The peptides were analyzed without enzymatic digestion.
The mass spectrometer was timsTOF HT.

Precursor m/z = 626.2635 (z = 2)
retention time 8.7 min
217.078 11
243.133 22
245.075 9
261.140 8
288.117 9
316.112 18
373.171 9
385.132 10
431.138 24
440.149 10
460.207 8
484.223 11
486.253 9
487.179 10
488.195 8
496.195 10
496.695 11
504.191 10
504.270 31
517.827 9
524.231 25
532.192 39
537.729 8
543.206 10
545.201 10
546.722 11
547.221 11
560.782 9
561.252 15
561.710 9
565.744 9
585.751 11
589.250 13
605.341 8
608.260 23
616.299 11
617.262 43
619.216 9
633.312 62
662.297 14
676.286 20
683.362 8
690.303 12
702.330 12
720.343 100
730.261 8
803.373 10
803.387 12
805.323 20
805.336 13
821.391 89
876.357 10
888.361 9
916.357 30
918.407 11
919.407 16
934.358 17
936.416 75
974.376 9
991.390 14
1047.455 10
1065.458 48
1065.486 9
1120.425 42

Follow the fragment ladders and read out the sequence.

The precursor, m/z 626.2635 with charge state 2+, has neutral mass 1250.512 Da.

y series, read from the C-terminus, beginning at water plus a proton (19.018):
y2 261.140: +242.122 = possibly E + L/I, or K + N
y4 504.270: +243.130 = possibly D + K, or R + S
y5 633.312: +129.042 = E
y6 720.343: +87.031 = S
y7 821.391: +101.048 = T
y8 936.416: +115.025 = D
y9 1065.458: +129.042 = E
Gap from the last y ion to MH+: 186.06 = possibly W, or A + D, or E + G

Series: b; read from: N-terminus; start: a proton (1.007):
b? 316.112: +315.105 = possibly E + W
b? 431.138: +115.026 = D
b? 532.192: +101.054 = T
b? 619.216: +87.024 = S
b? 876.357: +257.141 = possibly E + K, or R + T
b? 991.390: +115.033 = D
b? 1120.425: +129.035 = E
Delta mass, final b ion to full peptide (MH+ minus water): 113.08 = L/I

Across the two ladders, b 876.357 to the complement of y 504.270: 128.10 = K

These singly charged ions give only part of the sequence: {186.06}EDTSEKDEL. Read L as L or I.

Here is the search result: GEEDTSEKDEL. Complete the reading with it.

GE weighs 186.064, for the gap of 186.06.
The whole peptide comes to 1250.515 Da, against 1250.512 measured.

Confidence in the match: almost certain, 99%
Ions assigned:
- y2-H2O, 243.13
- int(ED), 245.08
- y2, 261.14
- a3, 288.12
- b3, 316.11
- int(EKD), 373.17
- b4, 431.14
- y8-NH3(2+), 460.21
- y4-H2O, 486.25
- b9(2+), 496.20
- b9(2+) iso1, 496.70
- a5, 504.19
- y4, 504.27
- y9-H2O(2+), 524.23
- b5, 532.19
- y10-NH3(2+), 589.25
- prec-H2O(2+), 617.26
- b6, 619.22
- y5, 633.31
- y6-H2O, 702.33
- y6, 720.34
- b7-H2O, 730.26
- y7-H2O, 803.37
- y7, 821.39
- b8, 876.36
- y8-H2O, 918.41
- y8-NH3, 919.41
- y8, 936.42
- b9-NH3, 974.38
- b9, 991.39
- y9-H2O, 1047.46
- y9, 1065.46
- b10, 1120.43